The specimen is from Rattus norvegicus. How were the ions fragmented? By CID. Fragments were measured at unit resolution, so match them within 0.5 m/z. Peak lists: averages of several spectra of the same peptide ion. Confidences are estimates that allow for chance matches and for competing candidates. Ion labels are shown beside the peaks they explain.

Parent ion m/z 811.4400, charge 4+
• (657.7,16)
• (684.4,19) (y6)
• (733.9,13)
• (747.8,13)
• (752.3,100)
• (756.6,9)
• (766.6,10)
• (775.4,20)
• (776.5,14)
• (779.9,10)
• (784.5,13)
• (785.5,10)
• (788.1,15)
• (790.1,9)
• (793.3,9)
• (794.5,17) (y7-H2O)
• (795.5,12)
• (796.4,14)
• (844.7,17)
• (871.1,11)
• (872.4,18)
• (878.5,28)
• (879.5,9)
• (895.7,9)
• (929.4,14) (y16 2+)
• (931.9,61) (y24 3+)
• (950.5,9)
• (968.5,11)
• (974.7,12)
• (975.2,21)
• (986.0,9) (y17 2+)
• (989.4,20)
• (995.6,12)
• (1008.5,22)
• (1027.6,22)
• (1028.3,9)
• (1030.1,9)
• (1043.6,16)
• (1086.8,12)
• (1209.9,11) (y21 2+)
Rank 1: YGTEC(cam)TLGYLDLLEHVLVILQKPTPELK, probability 99%
Modified residues: carbamidomethylation on C5
Elemental formula: C149H240N34O44S
Matched intensity: 19%
Order not shown by the fragments: Y1-E4, C5-L7, G8-D11, L13-K22, P23-K28